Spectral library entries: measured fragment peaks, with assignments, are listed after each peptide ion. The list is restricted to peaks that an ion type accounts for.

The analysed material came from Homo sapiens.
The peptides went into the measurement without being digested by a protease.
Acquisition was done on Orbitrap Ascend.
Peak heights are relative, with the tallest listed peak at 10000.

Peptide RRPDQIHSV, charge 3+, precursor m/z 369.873
653.349 : 5708 = b5
525.289 : 10000 = b4
324.165 : 247 = y3-H2O
318.665 : 277 = b5-NH3^2+
318.171 : 253 = b5-H2O^2+
313.210 : 187 = b2
296.185 : 428 = b2-NH3
254.161 : 539 = internal RP
254.146 : 173 = b4-H2O^2+
225.098 : 396 = internal HS
205.118 : 612 = y2
197.103 : 201 = internal HS-CO
187.107 : 222 = y2-H2O
157.109 : 218 = b2^2+
118.087 : 281 = y1
112.087 : 313 = R-NH3 immonium
110.071 : 5537 = H immonium
How sure: 0.99